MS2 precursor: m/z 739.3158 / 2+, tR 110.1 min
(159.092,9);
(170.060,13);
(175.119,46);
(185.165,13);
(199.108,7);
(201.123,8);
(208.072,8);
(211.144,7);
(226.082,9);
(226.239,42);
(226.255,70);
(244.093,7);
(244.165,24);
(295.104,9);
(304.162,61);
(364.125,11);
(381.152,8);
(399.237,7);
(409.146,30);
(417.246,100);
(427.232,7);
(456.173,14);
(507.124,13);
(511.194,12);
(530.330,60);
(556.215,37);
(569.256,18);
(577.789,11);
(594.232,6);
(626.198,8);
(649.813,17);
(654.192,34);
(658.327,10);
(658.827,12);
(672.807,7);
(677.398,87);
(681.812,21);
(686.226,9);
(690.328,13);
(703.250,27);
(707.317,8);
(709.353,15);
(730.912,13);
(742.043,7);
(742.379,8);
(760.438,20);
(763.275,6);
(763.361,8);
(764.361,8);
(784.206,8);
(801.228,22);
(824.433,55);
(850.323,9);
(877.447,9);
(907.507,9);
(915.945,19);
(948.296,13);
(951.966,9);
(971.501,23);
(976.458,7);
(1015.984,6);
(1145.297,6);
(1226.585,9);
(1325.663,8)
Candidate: [Gln->pyro-Glu]-QNS[Phospho]NFM[Oxidation]FLLER
Estimated probability: 0.99
Theoretical neutral mass: 1476.6109 Da | Error: +4.2 ppm | Bond coverage: 8 of 10 | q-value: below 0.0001 | Measured neutral mass: 1476.617 Da | Order taken from the database: Q1-N2, S3-N4
Marked peaks:
y3	417.246
y5	677.398
y2	304.162
y4	530.330
y6	824.433
y1	175.119
b5-H3PO4	556.215
b5	654.192
b4-H3PO4	409.146
b6-H3PO4	703.250
y7	971.501
b6	801.228
y6-CH4SO	760.438
b7	948.296
precursor-H3PO4²⁺	690.328
b4	507.124
y9-H3PO4²⁺	577.789
b3-H3PO4	295.104
b7-H3PO4	850.323
b2	226.082
y7-CH4SO	907.507
a5	626.198
b2-H2O	208.072
b6-NH3	784.206
precursor-CH4SO²⁺	707.317
y3-H2O	399.237

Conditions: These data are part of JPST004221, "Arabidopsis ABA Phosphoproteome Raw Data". The sample is from Arabidopsis thaliana. The sample: strain: Col-0; genotype: wild type; material: shoot; treatment: abscisic acid (ABA); dose: 50 µM; time: 90 min; extract: phosphopeptide enrichment (HAMMOC). For digestion, trypsin was used. The instrument was Q Exactive, and the fragmentation method was HCD.